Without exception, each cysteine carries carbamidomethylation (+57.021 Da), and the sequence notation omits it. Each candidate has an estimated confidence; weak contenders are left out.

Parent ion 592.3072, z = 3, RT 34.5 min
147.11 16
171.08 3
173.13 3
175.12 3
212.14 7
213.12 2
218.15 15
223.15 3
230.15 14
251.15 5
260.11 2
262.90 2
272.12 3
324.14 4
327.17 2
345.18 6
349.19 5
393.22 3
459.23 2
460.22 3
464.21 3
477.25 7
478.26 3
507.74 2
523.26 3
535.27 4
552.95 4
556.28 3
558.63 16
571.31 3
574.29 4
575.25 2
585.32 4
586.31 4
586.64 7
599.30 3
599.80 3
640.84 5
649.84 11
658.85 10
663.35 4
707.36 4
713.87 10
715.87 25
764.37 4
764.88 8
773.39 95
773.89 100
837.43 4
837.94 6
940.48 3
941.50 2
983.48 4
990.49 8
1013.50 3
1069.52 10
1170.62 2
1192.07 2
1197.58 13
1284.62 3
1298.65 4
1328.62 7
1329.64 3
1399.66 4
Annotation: y1 +K 147.11, y2 +A 218.15, y3 +M 349.19, y4 +Q 477.25, y9 990.49, y12^2 +GIR 658.85, y13^2 +N 715.87, y14^2 +D 773.39, y15^2 +K 837.43, y15^3 558.63, b2 +TK 230.15, b3 +D 345.18, b7^2 393.22, b11^2 585.32, b12^2 +E 649.84, b13^2 +Q 713.87, y4-NH3 460.22, y13-NH3^2 707.36, y14-NH3^2 764.88, b2-H2O 212.14, b2-NH3 213.12, b3-H2O 327.17, b12-H2O^2 640.84, int QM 260.11, int PSS 272.12, y14^2+i 773.89, y15^2+i 837.94
Putative peptide: TKDNGIRPSSLEQMAK (99%)
Monoisotopic mass: 1773.9043 Da
Error: -2.6 ppm
Intensity explained: 73%
Protein match: Trifunctional enzyme subunit beta, mitochondrial (HADHB, P55084)
Organism: Homo sapiens
Peptide ends: one end was not made by the enzyme
Order not fixed by the main ion series: G5-R7, P8-L11

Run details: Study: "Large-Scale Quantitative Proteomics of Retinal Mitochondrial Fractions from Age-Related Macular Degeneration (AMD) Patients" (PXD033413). The sample material stems from Homo sapiens. Enzyme used for proteolysis: trypsin. Recorded on Orbitrap Fusion Lumos.